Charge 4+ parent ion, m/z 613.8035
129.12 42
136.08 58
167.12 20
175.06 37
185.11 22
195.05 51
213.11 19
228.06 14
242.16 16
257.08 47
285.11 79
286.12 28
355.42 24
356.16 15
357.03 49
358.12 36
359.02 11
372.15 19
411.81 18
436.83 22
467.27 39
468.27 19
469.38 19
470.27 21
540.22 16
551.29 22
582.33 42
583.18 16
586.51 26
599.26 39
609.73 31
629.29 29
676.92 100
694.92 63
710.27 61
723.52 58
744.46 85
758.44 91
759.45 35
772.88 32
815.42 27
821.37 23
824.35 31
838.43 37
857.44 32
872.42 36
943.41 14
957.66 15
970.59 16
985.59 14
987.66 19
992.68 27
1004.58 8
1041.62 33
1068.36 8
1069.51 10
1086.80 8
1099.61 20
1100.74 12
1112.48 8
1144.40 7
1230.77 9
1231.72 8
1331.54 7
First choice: HFSPADAERVLEYVQKDYER
Confidence: confident
Modifications: none
Formula: C109H162N30O35
Matched intensity: 41%
Backbone bonds with an ion: 11 of 19
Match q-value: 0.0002
Precursor neutral mass: 2451.185 Da
Residues whose order the peaks leave open: H1-F2, D6-E12, Y18-E19
Annotated peaks:
136.08 Y immonium
175.06 y1
257.08 a2
285.11 b2
372.15 b3
467.27 y3
540.22 b5
582.33 y4
583.18 y4 isotope
676.92 b12^2
710.27 y5
723.52 y18^3
758.44 b13^2
821.37 y6-NH3
838.43 y6
872.42 b15^2
992.68 y16^2

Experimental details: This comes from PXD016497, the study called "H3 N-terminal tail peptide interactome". The sample material stems from Xenopus laevis. Conditions of this sample: material: egg extract; extract: biotinylated H3.3 N-terminal tail peptide pull-down, streptavidin beads. Proteins were proteolysed with trypsin. Acquisition details: instrument Orbitrap Fusion, fragmentation HCD. Fragment m/z values are accurate only to about 0.5.